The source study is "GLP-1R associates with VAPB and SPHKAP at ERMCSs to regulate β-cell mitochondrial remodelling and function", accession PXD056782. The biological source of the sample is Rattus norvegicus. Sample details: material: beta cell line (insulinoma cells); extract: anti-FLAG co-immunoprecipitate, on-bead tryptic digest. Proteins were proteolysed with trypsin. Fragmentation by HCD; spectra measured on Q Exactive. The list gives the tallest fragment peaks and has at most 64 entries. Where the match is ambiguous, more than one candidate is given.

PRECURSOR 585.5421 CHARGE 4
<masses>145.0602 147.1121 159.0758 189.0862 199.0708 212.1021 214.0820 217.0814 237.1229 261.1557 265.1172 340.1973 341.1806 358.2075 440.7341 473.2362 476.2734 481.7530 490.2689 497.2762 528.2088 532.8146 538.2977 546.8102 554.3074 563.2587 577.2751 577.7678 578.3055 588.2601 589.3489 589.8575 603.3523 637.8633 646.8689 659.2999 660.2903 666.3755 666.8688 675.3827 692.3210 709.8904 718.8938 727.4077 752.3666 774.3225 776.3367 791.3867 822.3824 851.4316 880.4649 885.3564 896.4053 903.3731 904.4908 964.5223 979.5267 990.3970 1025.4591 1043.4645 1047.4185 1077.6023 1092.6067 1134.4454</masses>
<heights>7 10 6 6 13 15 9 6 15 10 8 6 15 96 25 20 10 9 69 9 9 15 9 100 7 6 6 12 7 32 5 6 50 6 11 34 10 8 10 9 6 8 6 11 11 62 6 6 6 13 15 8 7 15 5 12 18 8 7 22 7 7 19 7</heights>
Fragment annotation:
145.06 → int SG
147.11 → y1
189.09 → int SE-28
199.07 → int SE-18
212.10 → int PN
217.08 → int SE
237.12 → y4^2
261.16 → y2
340.20 → y3-18
341.18 → y3-17
358.21 → y3
440.73 → b8^2
473.24 → y4
481.75 → b9-17^2
490.27 → b9^2
538.30 → b10-17^2
546.81 → b10^2
588.26 → y5
603.35 → b11^2
637.86 → b12-18^2
646.87 → b12^2
659.30 → y6
666.38 → b13-18^2
666.87 → b13-17^2
675.38 → b13^2
709.89 → b14-18^2
718.89 → b14^2
774.32 → y7
880.46 → b8
885.36 → y8-18
903.37 → y8
979.53 → b9
990.40 → y9
1047.42 → y10
1092.61 → b10
1134.45 → y11
Putative IDs:
  KPARPNSEVLLSGSEDADDPNK (prob. 0.99)
Formula: C97H159N29O38; Intensity explained: 76%; Bond coverage: 14 of 21; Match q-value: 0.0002; Precursor neutral mass: 2338.139 Da; Residues whose order the peaks leave open: K1-E8